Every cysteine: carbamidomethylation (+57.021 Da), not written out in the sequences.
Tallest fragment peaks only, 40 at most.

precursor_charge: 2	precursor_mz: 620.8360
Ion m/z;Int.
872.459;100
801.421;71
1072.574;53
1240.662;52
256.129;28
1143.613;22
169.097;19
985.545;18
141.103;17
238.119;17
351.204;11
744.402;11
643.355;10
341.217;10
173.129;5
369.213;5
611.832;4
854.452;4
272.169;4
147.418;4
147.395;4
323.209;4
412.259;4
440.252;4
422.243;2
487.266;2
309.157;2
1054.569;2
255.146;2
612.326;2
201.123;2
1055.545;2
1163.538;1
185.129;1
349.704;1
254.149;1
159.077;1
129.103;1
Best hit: PASIAGTGVNTPR, confident, 99%
Mods: none; Chemical formula: C52H89N17O18; Theoretical neutral mass: 1239.6571 Da; Precursor mass error: +0.2 ppm; Bonds covered: 9 of 12; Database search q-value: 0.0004; Source protein: Uncharacterized abhydrolase domain-containing protein DDB_G0269086-like (LOC113499605, A0A7E5W617); Position in protein: 278-290; Species: Trichoplusia ni; Observed mass: 1239.657 Da; Residues whose order the peaks leave open: G8-V9, N10-T11, P12-R13
What each peak is: {"a(2)": 141.10, "int AS": 159.08, "b(2)": 169.10, "int SI-CO": 173.13, "int IA": 185.13, "int SI": 201.12, "b(3)-H2O": 238.12, "y(2)-NH3": 255.15, "b(3)": 256.13, "y(2)": 272.17, "a(4)": 341.22, "b(4)-H2O": 351.20, "b(4)": 369.21, "a(5)": 412.26, "b(5)-H2O": 422.24, "b(5)": 440.25, "y(4)": 487.27, "parent-H2O(2+)": 611.83, "parent-NH3(2+)": 612.33, "y(6)": 643.36, "y(7)": 744.40, "y(8)": 801.42, "y(9)-H2O": 854.45, "y(9)": 872.46, "y(10)": 985.55, "y(11)-H2O": 1054.57, "y(11)-NH3": 1055.55, "y(11)": 1072.57, "y(12)": 1143.61, "parent": 1240.66}

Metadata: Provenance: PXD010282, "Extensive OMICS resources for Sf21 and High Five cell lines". The study covers Spodoptera frugiperda and Trichoplusia ni. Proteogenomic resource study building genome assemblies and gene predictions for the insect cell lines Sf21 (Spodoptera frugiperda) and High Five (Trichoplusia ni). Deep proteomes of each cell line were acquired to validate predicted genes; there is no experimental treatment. enzyme=trypsin. Charge deconvolution was applied to those fragments whose charge was readable.